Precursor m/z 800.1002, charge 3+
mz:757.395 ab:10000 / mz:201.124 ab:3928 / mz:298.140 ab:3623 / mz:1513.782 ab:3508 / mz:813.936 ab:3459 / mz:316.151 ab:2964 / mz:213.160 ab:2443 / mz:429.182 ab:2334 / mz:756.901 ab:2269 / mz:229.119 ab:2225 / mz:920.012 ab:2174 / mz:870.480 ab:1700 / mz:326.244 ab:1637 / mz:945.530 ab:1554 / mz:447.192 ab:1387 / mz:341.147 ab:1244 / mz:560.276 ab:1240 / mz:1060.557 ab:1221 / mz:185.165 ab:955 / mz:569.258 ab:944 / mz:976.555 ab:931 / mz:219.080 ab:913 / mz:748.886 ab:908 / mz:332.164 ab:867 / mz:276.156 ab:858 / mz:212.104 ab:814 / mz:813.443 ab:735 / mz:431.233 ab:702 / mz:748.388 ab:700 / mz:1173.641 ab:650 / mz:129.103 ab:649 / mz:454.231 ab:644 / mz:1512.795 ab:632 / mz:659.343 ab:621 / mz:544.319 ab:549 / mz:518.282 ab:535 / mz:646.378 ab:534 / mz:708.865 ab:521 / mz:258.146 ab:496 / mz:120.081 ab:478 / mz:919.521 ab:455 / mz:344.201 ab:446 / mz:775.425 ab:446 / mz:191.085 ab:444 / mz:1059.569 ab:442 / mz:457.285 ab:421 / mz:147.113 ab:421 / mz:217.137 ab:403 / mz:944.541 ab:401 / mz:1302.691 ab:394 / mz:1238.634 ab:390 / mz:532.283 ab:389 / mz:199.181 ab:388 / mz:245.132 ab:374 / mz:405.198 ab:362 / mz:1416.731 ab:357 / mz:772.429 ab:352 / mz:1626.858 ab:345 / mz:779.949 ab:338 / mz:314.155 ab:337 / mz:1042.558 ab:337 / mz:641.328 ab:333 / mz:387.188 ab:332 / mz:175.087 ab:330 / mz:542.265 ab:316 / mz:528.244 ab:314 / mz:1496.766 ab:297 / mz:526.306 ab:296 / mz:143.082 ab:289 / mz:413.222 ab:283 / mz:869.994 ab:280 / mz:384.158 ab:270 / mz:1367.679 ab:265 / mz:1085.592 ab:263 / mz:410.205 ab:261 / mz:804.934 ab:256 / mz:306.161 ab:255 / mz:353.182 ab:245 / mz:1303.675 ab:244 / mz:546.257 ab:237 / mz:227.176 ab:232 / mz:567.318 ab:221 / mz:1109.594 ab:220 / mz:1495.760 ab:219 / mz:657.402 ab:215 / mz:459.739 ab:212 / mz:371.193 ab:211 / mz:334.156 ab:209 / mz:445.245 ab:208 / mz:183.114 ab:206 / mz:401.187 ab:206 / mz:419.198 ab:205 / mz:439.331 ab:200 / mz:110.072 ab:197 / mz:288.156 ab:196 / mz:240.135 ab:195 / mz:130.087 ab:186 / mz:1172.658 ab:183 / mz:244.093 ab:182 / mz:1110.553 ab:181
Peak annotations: 147.113 y1+ | 276.156 y2+ | 405.198 y3+ | 518.282 y4+ | 646.378 y5+ | 775.425 y6+ | 945.530 y8+ | 1060.557 y9+ | 1173.641 y10+ | 1302.691 y11+ | 1416.731 y12+ | 708.865 y12++ | 1513.782 y13+ | 757.395 y13++ | 1626.858 y14+ | 813.936 y14++ | 870.480 y15++ | 920.012 y16++ | 976.555 y17++ | 1085.592 y19++ | 229.119 b2+ | 316.151 b3+ | 447.192 b4+ | 560.276 b5+ | 659.343 b6+ | 772.429 b7+ | 129.103 y1-H2O+ | 130.087 y1-NH3+ | 258.146 y2-H2O+ | 387.188 y3-H2O+ | 1495.760 y13-H2O+ | 1496.766 y13-NH3+ | 748.388 y13-H2O++ | 748.886 y13-NH3++ | 804.934 y14-H2O++ | 298.140 b3-H2O+ | 429.182 b4-H2O+ | 542.265 b5-H2O+ | 641.328 b6-H2O+ | 201.124 a2+ | 288.156 a3+ | 419.198 a4+ | 532.283 a5+ | 185.165 int(IV-CO) | 191.085 int(SM-CO) | 199.181 int(LL-CO) | 212.104 int(PN) | 213.160 int(IV) | 217.137 int(MI-CO) | 219.080 int(SM) | 227.176 int(LL) | 244.093 int(NE) | 245.132 int(MI) | 314.155 int(LSM-H2O) | 326.244 int(IVL) | 332.164 int(LSM) | 341.147 int(PNE) | 344.201 int(MIV) | 431.233 int(SMIV) | 439.331 int(IVLL) | 454.231 int(LPNE) | 457.285 int(MIVL) | 569.258 int(PNEID)
Suggested sequence: DLSMIVLLPNEIDGLQ[Deamidated]KLEEK (prob. 0.99)
PTMs: deamidation on Q16 | Error: +3.1 ppm | Explained intensity: 84% | Bond coverage: 18 of 20

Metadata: organism=Homo sapiens. Enzyme: trypsin. Ions fragmented via HCD.